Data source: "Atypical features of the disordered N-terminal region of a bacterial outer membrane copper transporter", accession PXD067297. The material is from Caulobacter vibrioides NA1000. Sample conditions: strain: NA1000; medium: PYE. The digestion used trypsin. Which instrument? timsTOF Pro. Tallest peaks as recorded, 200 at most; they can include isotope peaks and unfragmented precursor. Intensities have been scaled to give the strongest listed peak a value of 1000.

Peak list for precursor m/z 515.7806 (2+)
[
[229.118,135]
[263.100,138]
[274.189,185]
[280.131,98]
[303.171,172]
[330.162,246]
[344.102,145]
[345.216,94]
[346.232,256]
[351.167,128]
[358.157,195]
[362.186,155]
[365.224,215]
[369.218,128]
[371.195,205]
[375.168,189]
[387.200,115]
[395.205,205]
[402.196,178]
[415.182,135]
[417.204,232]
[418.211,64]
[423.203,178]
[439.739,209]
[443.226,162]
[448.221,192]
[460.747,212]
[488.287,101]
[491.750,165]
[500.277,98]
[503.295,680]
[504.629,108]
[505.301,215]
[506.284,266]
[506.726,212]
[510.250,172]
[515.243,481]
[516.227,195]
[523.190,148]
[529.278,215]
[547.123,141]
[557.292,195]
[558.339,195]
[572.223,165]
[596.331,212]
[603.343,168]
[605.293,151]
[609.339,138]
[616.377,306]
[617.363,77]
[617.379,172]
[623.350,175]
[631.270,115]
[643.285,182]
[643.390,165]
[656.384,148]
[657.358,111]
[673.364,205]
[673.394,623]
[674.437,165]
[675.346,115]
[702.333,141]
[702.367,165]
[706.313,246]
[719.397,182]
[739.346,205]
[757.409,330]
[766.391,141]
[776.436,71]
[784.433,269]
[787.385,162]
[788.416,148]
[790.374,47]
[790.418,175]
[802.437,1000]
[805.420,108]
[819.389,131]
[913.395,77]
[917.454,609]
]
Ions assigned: 274.189 = y2; 503.295 = y5; 616.377 = y6; 673.394 = y7; 802.437 = y8; 917.454 = y9; 229.118 = b2; 358.157 = b3; 415.182 = b4; 656.384 = y7-NH3; 784.433 = y8-H2O; 510.250 = b5-H2O; 739.346 = b8-H2O; 330.162 = a3; 617.379 = y6 isotope
Best match: LDEGLSAAVR [very strong]
Modifications: none | Precursor error: +1.1 ppm | Matched intensity: 32% | Backbone bonds with an ion: 6 of 9 | Source protein: Valine--tRNA ligase (valS, Q9A8N3) | Protein's organism: Caulobacter vibrioides | Neutral mass: 1029.547 Da | Cleavage: one end was not made by the enzyme | Stretches of unproven order: S6-A8, V9-R10